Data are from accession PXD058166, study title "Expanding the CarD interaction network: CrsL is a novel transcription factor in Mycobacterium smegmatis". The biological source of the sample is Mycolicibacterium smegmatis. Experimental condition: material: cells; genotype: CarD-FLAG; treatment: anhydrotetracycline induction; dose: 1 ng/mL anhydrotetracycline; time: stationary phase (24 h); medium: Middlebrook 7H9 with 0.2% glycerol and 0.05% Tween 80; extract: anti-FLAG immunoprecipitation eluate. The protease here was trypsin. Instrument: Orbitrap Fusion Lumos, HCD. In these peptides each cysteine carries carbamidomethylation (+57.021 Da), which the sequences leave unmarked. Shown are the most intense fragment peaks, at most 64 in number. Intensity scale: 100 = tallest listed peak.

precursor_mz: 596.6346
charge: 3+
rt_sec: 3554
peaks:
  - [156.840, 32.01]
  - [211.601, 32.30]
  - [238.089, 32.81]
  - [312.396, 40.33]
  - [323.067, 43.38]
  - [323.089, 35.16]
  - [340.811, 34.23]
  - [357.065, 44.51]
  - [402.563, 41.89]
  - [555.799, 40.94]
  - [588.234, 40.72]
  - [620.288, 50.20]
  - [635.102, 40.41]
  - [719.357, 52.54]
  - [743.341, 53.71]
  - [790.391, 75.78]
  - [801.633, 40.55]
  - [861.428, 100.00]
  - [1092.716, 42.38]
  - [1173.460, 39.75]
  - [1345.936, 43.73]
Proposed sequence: IEELEEIAAAVQDTEK
How sure: 90%
PTMs: none
Calculated monoisotopic mass: 1786.8836 Da
Cleavages seen: 5 of 15
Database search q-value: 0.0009
From protein: NADH:ubiquinone reductase (non-electrogenic) (ndh, A0QYD6)
Location: 439-454
Protein's organism: Mycolicibacterium smegmatis
Order taken from the database: I1-E6, I7-A8, Q12-K16
Assignments:
y5 620.288
y6 719.357
b6 743.341
y7 790.391
y8 861.428